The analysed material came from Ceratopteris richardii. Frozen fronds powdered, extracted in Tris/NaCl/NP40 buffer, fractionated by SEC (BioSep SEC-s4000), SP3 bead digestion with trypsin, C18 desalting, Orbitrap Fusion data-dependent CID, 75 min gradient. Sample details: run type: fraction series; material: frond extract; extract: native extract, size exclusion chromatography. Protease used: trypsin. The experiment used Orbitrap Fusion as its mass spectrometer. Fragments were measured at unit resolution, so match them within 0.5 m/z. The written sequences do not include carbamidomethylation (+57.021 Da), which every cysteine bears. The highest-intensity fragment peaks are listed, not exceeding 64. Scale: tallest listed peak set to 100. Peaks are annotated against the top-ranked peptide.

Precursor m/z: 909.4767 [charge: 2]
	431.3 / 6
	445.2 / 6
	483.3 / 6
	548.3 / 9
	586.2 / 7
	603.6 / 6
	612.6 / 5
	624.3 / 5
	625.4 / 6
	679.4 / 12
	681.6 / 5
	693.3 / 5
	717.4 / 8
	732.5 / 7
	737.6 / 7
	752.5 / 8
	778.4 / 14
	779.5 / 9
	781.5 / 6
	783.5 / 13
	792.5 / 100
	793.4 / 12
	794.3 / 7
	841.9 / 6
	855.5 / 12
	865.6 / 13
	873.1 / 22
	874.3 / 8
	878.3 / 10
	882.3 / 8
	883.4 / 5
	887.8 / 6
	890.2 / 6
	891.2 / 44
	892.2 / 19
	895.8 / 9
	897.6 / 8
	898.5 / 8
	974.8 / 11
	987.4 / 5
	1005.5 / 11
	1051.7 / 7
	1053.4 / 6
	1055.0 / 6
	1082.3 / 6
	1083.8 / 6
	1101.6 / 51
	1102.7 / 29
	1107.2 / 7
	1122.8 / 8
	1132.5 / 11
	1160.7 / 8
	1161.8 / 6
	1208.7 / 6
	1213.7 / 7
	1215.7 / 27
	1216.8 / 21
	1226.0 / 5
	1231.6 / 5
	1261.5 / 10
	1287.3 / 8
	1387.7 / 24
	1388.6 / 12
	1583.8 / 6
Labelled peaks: 431.3 [b4], 679.4 [y6], 717.4 [b7], 778.4 [y7], 783.5 [y15-H2O++], 792.5 [y15++], 891.2 [y8], 892.2 [y8 13C], 1101.6 [y10], 1102.7 [y10 13C], 1122.8 [b11-NH3], 1208.7 [b12-H2O], 1215.7 [y11], 1216.8 [y11 13C], 1387.7 [y13], 1388.6 [y13 13C], 1583.8 [y15]
Peptide candidates:
#1 FSPVTANPIIVSGSWDK (90%)
Calculated mass: 1816.9359 Da
Precursor mass error: +1.6 ppm
Bonds covered: 7 of 16
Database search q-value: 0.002
From protein: Guanine nucleotide-binding protein subunit beta-like protein (KP509_34G016800, A0A8T2QJ00)
Protein positions: 156-172
Species: Ceratopteris richardii
Residues whose order the peaks leave open: F1-S2, P3-V4, T5-A6, P8-I9, S12-K17